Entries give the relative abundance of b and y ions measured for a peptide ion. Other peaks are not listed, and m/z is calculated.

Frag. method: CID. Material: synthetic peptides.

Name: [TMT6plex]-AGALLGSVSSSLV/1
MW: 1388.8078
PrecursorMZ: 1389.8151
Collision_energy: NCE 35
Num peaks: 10
429.27 34 b3
542.35 83 b4
655.43 92 b5
712.46 58 b6
799.49 100 b7
898.56 80 b8
985.59 85 b9
1072.62 40 b10
1159.65 82 b11
1272.74 71 b12

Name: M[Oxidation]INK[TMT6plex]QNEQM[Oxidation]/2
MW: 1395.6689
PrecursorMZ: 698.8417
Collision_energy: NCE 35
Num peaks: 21
261.13 3 b2
294.11 8 y2
366.72 3 b4^2+
375.17 4 b3
423.15 6 y3
430.75 12 b5^2+
487.77 6 b6^2+
511.76 2 y6^2+
537.20 13 y4
552.29 20 b7^2+
568.78 21 y7^2+
616.32 100 b8^2+
625.32 19 y8^2+
665.26 28 y5
732.43 14 b4
860.49 22 b5
974.53 14 b6
1022.51 9 y6
1103.57 22 b7
1136.56 10 y7
1231.63 6 b8

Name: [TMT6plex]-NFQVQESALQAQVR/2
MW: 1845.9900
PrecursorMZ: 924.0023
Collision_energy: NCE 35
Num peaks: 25
344.21 41 b1
402.25 5 y3
473.28 32 y4
491.28 36 b2
601.34 27 y5
619.34 100 b3
678.87 5 y12^2+
714.43 27 y6
718.41 55 b4
752.40 5 y13^2+
785.46 32 y7
846.47 55 b5
872.49 77 y8
975.51 55 b6
1001.54 45 y9
1062.54 18 b7
1129.60 77 y10
1133.58 27 b8
1228.66 59 y11
1246.66 41 b9
1356.72 36 y12
1374.72 27 b10
1445.76 9 b11
1503.79 32 y13
1672.89 18 b13

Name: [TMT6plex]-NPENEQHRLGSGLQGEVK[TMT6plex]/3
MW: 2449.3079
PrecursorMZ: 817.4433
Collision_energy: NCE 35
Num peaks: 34
344.21 28 b1
376.28 15 y1
441.27 1 b2
475.34 12 y2
539.76 1 b7^2+
570.31 9 b3
604.39 2 y3
617.81 16 b8^2+
661.41 19 y4
674.35 7 b9^2+
684.35 10 b4
686.91 8 y11^2+
702.86 5 b10^2+
746.38 11 b11^2+
755.44 18 y12^2+
774.89 14 b12^2+
789.47 20 y5
831.43 4 b13^2+
883.99 7 y14^2+
895.46 16 b14^2+
902.55 3 y6
923.97 7 b15^2+
941.01 15 y15^2+
941.45 28 b6
959.57 7 y7
988.49 26 b16^2+
1005.53 6 y16^2+
1038.03 26 b17^2+
1046.60 12 y8
1054.06 100 y17^2+
1078.51 3 b7
1103.63 12 y9
1216.71 10 y10
1234.61 2 b8

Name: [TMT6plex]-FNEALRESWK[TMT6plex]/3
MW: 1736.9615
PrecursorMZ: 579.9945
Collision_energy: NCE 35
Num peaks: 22
188.64 2 y1^2+
281.68 2 y2^2+
376.28 63 y1
377.24 21 b1
467.77 9 y5^2+
480.78 38 b6^2+
491.28 14 b2
524.31 9 y6^2+
545.30 78 b7^2+
559.83 99 y7^2+
562.36 38 y2
588.81 8 b8^2+
620.32 68 b3
624.35 8 y8^2+
649.39 54 y3
681.85 45 b9^2+
691.36 100 b4
778.43 41 y4
804.45 31 b5
934.53 1 y5
960.55 2 b6
1176.62 2 b8

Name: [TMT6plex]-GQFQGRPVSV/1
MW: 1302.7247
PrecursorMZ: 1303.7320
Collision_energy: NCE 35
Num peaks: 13
415.25 12 b2
557.34 3 y5
562.32 22 b3
614.36 5 y6
690.38 53 b4
742.42 4 y7
747.40 23 b5
889.49 11 y8
903.50 100 b6
1000.55 7 b7
1017.55 5 y9
1099.62 14 b8
1186.65 34 b9

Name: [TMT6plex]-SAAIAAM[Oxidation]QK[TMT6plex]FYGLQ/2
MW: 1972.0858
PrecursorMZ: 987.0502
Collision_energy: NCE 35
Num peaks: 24
317.18 2 y3
388.24 6 b2
459.28 16 b3
480.25 2 y4
572.36 21 b4
627.31 4 y5
643.40 20 b5
673.90 8 b9^2+
701.37 2 y10^2+
714.43 15 b6
747.43 18 b10^2+
828.96 39 b11^2+
857.47 35 b12^2+
861.47 4 b7
914.02 100 b13^2+
1112.63 8 y7
1259.67 5 y8
1330.70 7 y9
1346.79 3 b9
1401.74 13 y10
1493.86 3 b10
1514.82 2 y11
1585.86 2 y12
1656.92 1 b11

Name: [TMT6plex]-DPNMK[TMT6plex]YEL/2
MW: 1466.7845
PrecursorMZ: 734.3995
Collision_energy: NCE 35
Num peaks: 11
345.20 65 b1
522.80 25 b5^2+
556.29 4 b3
562.30 5 y7^2+
604.33 31 b6^2+
668.85 75 b7^2+
687.33 5 b4
781.47 8 y4
912.51 6 y5
1026.55 2 y6
1123.60 100 y7

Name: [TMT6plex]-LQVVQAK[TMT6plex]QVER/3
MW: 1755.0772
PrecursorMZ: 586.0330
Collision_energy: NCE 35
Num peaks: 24
175.12 6 y1
304.16 1 y2
343.25 11 b1
403.23 1 y3
444.78 3 y5^2+
471.31 15 b2
480.30 4 y6^2+
531.29 4 y4
544.32 6 y7^2+
570.38 28 b3
593.86 4 y8^2+
613.41 25 b7^2+
643.39 11 y9^2+
669.45 12 b4
677.43 36 b8^2+
707.42 35 y10^2+
726.97 25 b9^2+
791.49 100 b10^2+
797.51 6 b5
868.55 3 b6
888.55 1 y5
959.58 3 y6
1087.64 3 y7
1186.71 1 y8

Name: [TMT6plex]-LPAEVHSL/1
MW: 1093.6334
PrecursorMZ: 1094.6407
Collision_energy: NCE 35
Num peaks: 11
343.25 11 b1
356.19 6 y3
440.31 2 b2
455.26 2 y4
511.34 8 b3
584.30 2 y5
640.39 82 b4
739.46 91 b5
752.39 100 y7
876.51 80 b6
963.55 54 b7

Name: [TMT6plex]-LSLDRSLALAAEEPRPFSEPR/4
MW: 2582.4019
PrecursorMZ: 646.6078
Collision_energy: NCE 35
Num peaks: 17
272.17 17 y2
493.26 24 y8^2+
557.79 5 y9^2+
599.87 1 b9^2+
618.02 4 b15^3+
635.31 2 y5
658.40 3 b4
670.91 1 b11^2+
693.34 1 y12^2+
728.41 2 b18^3+
732.37 2 y6
735.43 13 b12^2+
771.42 100 b19^3+
785.40 1 y14^2+
799.95 21 b13^2+
803.77 1 b20^3+
885.46 1 y16^2+

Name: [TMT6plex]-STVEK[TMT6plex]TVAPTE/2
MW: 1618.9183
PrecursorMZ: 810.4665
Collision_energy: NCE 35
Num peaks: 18
317.20 1 b1
346.16 7 y3
417.20 3 y4
418.25 3 b2
502.31 5 b5^2+
517.32 2 b3
552.84 19 b6^2+
602.37 51 b7^2+
617.31 1 y6
637.89 100 b8^2+
646.36 7 b4
686.42 3 b9^2+
974.57 3 y7
1003.62 2 b5
1103.61 2 y8
1104.67 5 b6
1203.73 5 b7
1274.77 7 b8

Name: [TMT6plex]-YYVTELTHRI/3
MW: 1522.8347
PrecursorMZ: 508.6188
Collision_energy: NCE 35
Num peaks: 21
213.13 11 y3^2+
263.66 12 y4^2+
288.20 10 y2
320.20 18 y5^2+
384.72 5 y6^2+
393.23 3 b1
425.26 46 y3
435.25 31 y7^2+
484.78 2 y8^2+
526.31 100 y4
556.30 35 b2
618.83 14 b8^2+
639.39 43 y5
655.37 60 b3
696.88 8 b9^2+
756.41 22 b4
768.44 20 y6
869.48 10 y7
885.46 53 b5
998.54 6 b6
1099.59 2 b7

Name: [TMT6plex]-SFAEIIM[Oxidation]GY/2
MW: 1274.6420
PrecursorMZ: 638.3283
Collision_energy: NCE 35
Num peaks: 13
239.10 8 y2
386.14 55 y3
464.27 2 b2
499.22 36 y4
535.31 12 b3
612.31 15 y5
664.35 18 b4
741.35 6 y6
777.43 64 b5
812.39 2 y7
890.52 100 b6
1037.55 21 b7
1094.58 9 b8